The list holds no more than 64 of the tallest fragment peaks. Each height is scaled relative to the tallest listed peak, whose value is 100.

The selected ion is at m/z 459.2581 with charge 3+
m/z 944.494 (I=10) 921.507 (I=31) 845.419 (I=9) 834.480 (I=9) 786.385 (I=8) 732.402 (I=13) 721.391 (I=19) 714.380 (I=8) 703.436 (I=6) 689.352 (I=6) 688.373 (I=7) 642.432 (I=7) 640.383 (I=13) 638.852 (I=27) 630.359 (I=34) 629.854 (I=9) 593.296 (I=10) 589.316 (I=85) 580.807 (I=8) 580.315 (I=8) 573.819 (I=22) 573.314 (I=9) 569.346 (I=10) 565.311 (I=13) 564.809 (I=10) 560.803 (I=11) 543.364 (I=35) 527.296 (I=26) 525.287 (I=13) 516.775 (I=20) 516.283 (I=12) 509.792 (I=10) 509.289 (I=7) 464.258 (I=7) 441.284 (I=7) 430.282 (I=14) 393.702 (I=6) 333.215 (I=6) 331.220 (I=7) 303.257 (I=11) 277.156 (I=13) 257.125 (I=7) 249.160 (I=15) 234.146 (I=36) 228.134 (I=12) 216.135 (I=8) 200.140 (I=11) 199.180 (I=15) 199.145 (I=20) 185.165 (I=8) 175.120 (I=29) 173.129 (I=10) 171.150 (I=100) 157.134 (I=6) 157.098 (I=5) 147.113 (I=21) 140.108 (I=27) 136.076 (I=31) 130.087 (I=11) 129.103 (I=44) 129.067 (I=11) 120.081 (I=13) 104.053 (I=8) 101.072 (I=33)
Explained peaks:
  101.072 imm. Q
  104.053 imm. M
  129.067 int(GA)
  129.103 y1-H2O+
  130.087 y1-NH3+
  147.113 y1+
  157.098 int(VG)
  171.150 a2+
  199.145 b2+
  216.135 y2-H2O+
  228.134 int(VGA)
  234.146 y2+
  257.125 int(GAQ)
  333.215 y3+
  464.258 y4+
  516.283 y9-H2O++
  516.775 y9-NH3++
  525.287 y9++
  560.803 y10++
  580.315 y11-H2O++
  580.807 y11-NH3++
  589.316 y11++
  593.296 y5+
  629.854 y12-H2O++
  638.852 y12++
  721.391 y6+
  834.480 y7+
  921.507 y8+
Best match: VVGAQSLKEMVSK
Confidence: almost certain, 99%
Chemical formula: C59H106N16O19S
Precursor error: -1.2 ppm
Explained intensity: 55%
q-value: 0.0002
Organism: Homo sapiens
Precursor neutral mass: 1374.752 Da
Order taken from the database: none

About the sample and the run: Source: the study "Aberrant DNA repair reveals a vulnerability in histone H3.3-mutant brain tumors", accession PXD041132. Material from Homo sapiens was analysed. Experimental condition: strain: U2OS; material: cells (histone gel bands from total extract). Cleavage enzyme: trypsin. Recorded with HCD fragmentation (instrument: Q Exactive HF).